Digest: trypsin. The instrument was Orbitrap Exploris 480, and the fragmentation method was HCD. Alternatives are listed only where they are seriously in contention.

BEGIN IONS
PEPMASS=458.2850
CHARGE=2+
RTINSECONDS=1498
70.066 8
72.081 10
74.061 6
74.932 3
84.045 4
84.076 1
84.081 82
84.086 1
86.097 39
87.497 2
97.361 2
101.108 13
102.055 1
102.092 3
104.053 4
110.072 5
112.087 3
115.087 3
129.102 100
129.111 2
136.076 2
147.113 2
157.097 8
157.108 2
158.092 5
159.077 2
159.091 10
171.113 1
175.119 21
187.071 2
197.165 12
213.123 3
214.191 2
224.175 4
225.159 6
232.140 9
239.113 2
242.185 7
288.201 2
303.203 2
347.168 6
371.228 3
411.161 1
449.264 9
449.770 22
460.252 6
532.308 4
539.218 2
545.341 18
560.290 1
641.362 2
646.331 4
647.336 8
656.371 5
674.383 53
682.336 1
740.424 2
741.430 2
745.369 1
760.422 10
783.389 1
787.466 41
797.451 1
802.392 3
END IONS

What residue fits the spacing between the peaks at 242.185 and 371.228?
The separation is 129.043, consistent with glutamate (E) at residue mass 129.043.

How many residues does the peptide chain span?
Residue count: 8.

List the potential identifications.
KLESGILR
Match confidence: high

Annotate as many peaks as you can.
175.12 -> y1, 288.20 -> y2, 545.34 -> y5, 674.38 -> y6, 787.47 -> y7, 242.19 -> b2, 371.23 -> b3, 157.11 -> y1-H2O, 158.09 -> y1-NH3, 656.37 -> y6-H2O, 224.18 -> b2-H2O, 225.16 -> b2-NH3, 101.11 -> a1, 214.19 -> a2, 449.77 -> parent-NH3++, 84.05 -> imm(E-H2O), 84.08 -> imm(K-NH3), 86.10 -> imm(L/I), 102.06 -> imm(E), 112.09 -> imm(R-NH3)
Likely interfering peptide: GVLDTQGVK, charge 2, m/z 458.76; its peaks: 147.11 -> y1, 157.10 -> b2, 303.20 -> y3, 532.31 -> y5, 647.34 -> y6, 760.42 -> y7